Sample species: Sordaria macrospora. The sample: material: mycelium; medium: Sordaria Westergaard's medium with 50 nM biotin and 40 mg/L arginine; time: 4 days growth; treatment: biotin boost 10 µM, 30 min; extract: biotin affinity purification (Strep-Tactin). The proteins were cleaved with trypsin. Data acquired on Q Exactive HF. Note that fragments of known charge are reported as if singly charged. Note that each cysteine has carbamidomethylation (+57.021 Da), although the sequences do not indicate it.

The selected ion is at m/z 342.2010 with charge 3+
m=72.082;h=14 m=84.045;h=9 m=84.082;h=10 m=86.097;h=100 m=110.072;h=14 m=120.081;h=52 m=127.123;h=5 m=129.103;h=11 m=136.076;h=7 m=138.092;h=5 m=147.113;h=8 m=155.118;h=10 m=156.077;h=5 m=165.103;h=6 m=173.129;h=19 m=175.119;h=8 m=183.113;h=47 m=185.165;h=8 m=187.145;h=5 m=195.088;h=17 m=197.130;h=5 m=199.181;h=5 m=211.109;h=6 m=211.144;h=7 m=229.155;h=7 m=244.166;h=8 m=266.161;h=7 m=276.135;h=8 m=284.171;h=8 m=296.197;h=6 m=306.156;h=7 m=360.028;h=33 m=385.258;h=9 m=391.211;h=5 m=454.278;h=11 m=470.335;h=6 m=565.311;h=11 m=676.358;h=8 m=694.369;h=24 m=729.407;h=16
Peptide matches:
  LT[Dehydrated]VFQLGHK (prob. 40%)
  none of these (prob. 60%)
Marked peaks:
immonium V	72.082
immonium Q-NH3	84.045
immonium K-NH3	84.082
immonium L/I	86.097
immonium H	110.072
immonium F	120.081
y1-H2O	129.103
y1	147.113
internal T[Dehydrated]V-CO	155.118
internal T[Dehydrated]V-H2O	165.103
internal T[Dehydrated]V	183.113
internal GH	195.088
b2	197.130
y2-H2O	266.161
internal FQ	276.135
y2	284.171
b3	296.197
y4	454.278
y5-NH3	565.311
y6	729.407